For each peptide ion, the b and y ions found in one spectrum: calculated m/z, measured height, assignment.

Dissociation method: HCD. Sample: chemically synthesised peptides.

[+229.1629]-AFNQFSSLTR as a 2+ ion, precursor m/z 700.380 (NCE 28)
- 276.167 -- 11 <y2>
- 301.207 -- 100 <b1>
- 389.251 -- 6 <y3>
- 419.725 -- 11 <y7++>
- 448.276 -- 37 <b2>
- 476.283 -- 15 <y4>
- 562.319 -- 20 <b3>
- 563.315 -- 19 <y5>
- 690.377 -- 45 <b4>
- 710.383 -- 21 <y6>
- 837.446 -- 24 <b5>
- 838.442 -- 19 <y7>
- 924.478 -- 18 <b6>
- 952.485 -- 25 <y8>
- 1011.510 -- 24 <b7>
- 1099.553 -- 48 <y9>
- 1124.594 -- 23 <b8>
- 1225.641 -- 32 <b9>

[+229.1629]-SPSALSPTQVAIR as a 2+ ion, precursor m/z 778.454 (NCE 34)
- 175.119 -- 30 <y1>
- 288.203 -- 5 <y2>
- 317.202 -- 100 <b1>
- 359.240 -- 6 <y3>
- 458.309 -- 2 <y4>
- 501.287 -- 10 <b3>
- 572.324 -- 17 <b4>
- 586.367 -- 3 <y5>
- 620.356 -- 4 <y12++>
- 685.408 -- 26 <b5>
- 687.415 -- 2 <y6>
- 772.440 -- 45 <b6>
- 784.468 -- 27 <y7>
- 871.500 -- 24 <y8>
- 970.541 -- 4 <b8>
- 984.584 -- 11 <y9>
- 1055.621 -- 8 <y10>
- 1098.599 -- 5 <b9>
- 1142.653 -- 7 <y11>
- 1197.668 -- 3 <b10>
- 1239.706 -- 46 <y12>
- 1268.705 -- 4 <b11>
- 1381.789 -- 3 <b12>

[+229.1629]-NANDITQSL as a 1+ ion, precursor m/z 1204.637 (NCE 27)
- 344.213 -- 15 <b1>
- 415.250 -- 14 <b2>
- 448.240 -- 1 <y4>
- 529.293 -- 16 <b3>
- 644.320 -- 100 <b4>
- 757.404 -- 68 <b5>
- 858.452 -- 44 <b6>
- 861.431 -- 1 <y8>
- 986.510 -- 49 <b7>
- 1073.542 -- 34 <b8>

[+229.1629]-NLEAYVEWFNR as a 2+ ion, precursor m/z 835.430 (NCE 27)
- 175.119 -- 35 <y1>
- 289.162 -- 8 <y2>
- 344.213 -- 43 <b1>
- 436.230 -- 8 <y3>
- 457.297 -- 40 <b2>
- 586.340 -- 70 <b3>
- 622.310 -- 100 <y4>
- 657.377 -- 27 <b4>
- 751.352 -- 18 <y5>
- 820.440 -- 30 <b5>
- 850.421 -- 18 <y6>
- 919.509 -- 30 <b6>
- 1013.484 -- 20 <y7>
- 1048.551 -- 77 <b7>
- 1084.521 -- 38 <y8>
- 1213.564 -- 18 <y9>
- 1234.631 -- 15 <b8>
- 1326.648 -- 22 <y10>
- 1381.699 -- 10 <b9>

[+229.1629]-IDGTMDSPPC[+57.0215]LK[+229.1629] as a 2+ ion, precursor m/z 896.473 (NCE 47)
- 343.254 -- 55 <b1>
- 376.276 -- 65 <y1>
- 458.281 -- 100 <b2>
- 489.360 -- 23 <y2>
- 515.303 -- 31 <b3>
- 616.350 -- 35 <b4>
- 649.390 -- 14 <y3>
- 746.443 -- 33 <y4>
- 747.391 -- 12 <b5>
- 843.496 -- 25 <y5>
- 862.418 -- 49 <b6>
- 930.528 -- 5 <y6>
- 949.450 -- 9 <b7>

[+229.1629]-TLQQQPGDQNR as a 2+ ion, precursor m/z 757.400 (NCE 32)
- 175.119 -- 22 <y1>
- 289.162 -- 4 <y2>
- 331.218 -- 26 <b1>
- 417.220 -- 100 <y3>
- 444.302 -- 21 <b2>
- 572.361 -- 22 <b3>
- 686.322 -- 62 <y6>
- 700.419 -- 31 <b4>
- 814.380 -- 15 <y7>
- 828.478 -- 79 <b5>
- 942.439 -- 20 <y8>
- 982.552 -- 6 <b7>
- 1070.497 -- 19 <y9>
- 1097.579 -- 69 <b8>
- 1183.581 -- 28 <y10>
- 1225.637 -- 5 <b9>
- 1339.680 -- 9 <b10>

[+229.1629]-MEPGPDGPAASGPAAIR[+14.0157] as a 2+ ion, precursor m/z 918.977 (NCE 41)
- 189.135 -- 65 <y1>
- 302.219 -- 4 <y2>
- 361.211 -- 100 <b1>
- 373.256 -- 5 <y3>
- 444.293 -- 2 <y4>
- 462.767 -- 2 <y10++>
- 490.253 -- 94 <b2>
- 541.346 -- 8 <y5>
- 587.306 -- 8 <b3>
- 598.367 -- 12 <y6>
- 625.828 -- 1 <y14++>
- 644.328 -- 17 <b4>
- 674.354 -- 2 <y15++>
- 685.399 -- 11 <y7>
- 756.436 -- 10 <y8>
- 827.473 -- 4 <y9>
- 856.407 -- 22 <b6>
- 913.429 -- 15 <b7>
- 924.526 -- 8 <y10>
- 981.548 -- 60 <y11>
- 1081.519 -- 4 <b9>
- 1096.575 -- 3 <y12>
- 1152.556 -- 3 <b10>
- 1193.627 -- 3 <y13>
- 1239.588 -- 2 <b11>
- 1250.649 -- 4 <y14>
- 1296.609 -- 3 <b12>
- 1347.702 -- 13 <y15>

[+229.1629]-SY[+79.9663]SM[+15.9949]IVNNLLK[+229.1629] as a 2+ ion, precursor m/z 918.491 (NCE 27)
- 317.202 -- 11 <b1>
- 376.276 -- 100 <y1>
- 489.360 -- 39 <y2>
- 560.232 -- 6 <b2>
- 602.444 -- 17 <y3>
- 647.264 -- 8 <b3>
- 716.487 -- 16 <y4>
- 794.299 -- 11 <b4>
- 830.530 -- 38 <y5>
- 907.383 -- 20 <b5>
- 929.598 -- 32 <y6>
- 1006.452 -- 24 <b6>
- 1042.682 -- 10 <y7>
- 1120.495 -- 8 <b7>
- 1234.538 -- 5 <b8>
- 1347.622 -- 9 <b9>
- 1460.706 -- 19 <b10>

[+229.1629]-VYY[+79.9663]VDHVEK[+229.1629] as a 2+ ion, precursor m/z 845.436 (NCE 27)
- 329.239 -- 57 <b1>
- 376.276 -- 40 <y1>
- 492.302 -- 13 <b2>
- 505.318 -- 40 <y2>
- 604.387 -- 14 <y3>
- 681.321 -- 14 <y8++>
- 735.332 -- 8 <b3>
- 741.446 -- 100 <y4>
- 834.400 -- 16 <b4>
- 856.473 -- 14 <y5>
- 949.427 -- 91 <b5>
- 955.541 -- 7 <y6>
- 1086.486 -- 12 <b6>
- 1185.554 -- 17 <b7>
- 1198.571 -- 6 <y7>
- 1314.597 -- 25 <b8>
- 1361.634 -- 25 <y8>

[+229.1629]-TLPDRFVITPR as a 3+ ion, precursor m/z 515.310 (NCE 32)
- 175.119 -- 32 <y1>
- 272.172 -- 14 <y2>
- 331.218 -- 16 <b1>
- 373.219 -- 18 <y3>
- 406.745 -- 35 <b5++>
- 444.302 -- 50 <b2>
- 444.774 -- 100 <y7++>
- 480.279 -- 9 <b6++>
- 486.303 -- 48 <y4>
- 529.813 -- 13 <b7++>
- 550.814 -- 14 <y9++>
- 585.372 -- 38 <y5>
- 586.355 -- 38 <b8++>
- 607.356 -- 11 <y10++>
- 636.879 -- 41 <b9++>
- 656.382 -- 85 <b4>
- 685.406 -- 18 <b10++>
- 732.440 -- 50 <y6>

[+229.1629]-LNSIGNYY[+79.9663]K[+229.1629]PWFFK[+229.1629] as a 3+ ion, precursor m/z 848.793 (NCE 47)
- 343.254 -- 83 <b1>
- 376.276 -- 93 <y1>
- 457.297 -- 89 <b2>
- 523.344 -- 79 <y2>
- 544.329 -- 100 <b3>
- 655.905 -- 7 <y6++>
- 657.413 -- 33 <b4>
- 670.413 -- 56 <y3>
- 714.435 -- 30 <b5>
- 796.418 -- 14 <b9++>
- 828.478 -- 46 <b6>
- 856.492 -- 18 <y4>
- 953.545 -- 60 <y5>
- 991.541 -- 23 <b7>

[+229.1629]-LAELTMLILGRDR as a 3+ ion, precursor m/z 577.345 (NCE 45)
- 175.119 -- 41 <y1>
- 252.138 -- 5 <y4++>
- 290.146 -- 10 <y2>
- 308.680 -- 6 <y5++>
- 343.254 -- 20 <b1>
- 365.222 -- 8 <y6++>
- 414.291 -- 27 <b2>
- 421.764 -- 4 <y7++>
- 487.284 -- 2 <y8++>
- 503.268 -- 6 <y4>
- 537.808 -- 3 <y9++>
- 543.334 -- 100 <b3>
- 594.350 -- 5 <y10++>
- 616.353 -- 8 <y5>
- 656.418 -- 58 <b4>
- 694.390 -- 12 <y12++>
- 757.466 -- 56 <b5>
- 842.521 -- 7 <y7>
- 888.506 -- 24 <b6>
- 1001.590 -- 7 <b7>

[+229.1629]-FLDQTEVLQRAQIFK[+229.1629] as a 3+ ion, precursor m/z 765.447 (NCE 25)
- 376.276 -- 11 <y1>
- 377.239 -- 11 <b1>
- 523.344 -- 22 <y2>
- 605.350 -- 56 <b3>
- 666.422 -- 44 <y9++>
- 730.409 -- 22 <b10++>
- 845.496 -- 100 <y12++>
- 903.010 -- 22 <y13++>
- 959.552 -- 22 <y14++>
- 960.033 -- 33 <b14++>
- 963.498 -- 22 <b6>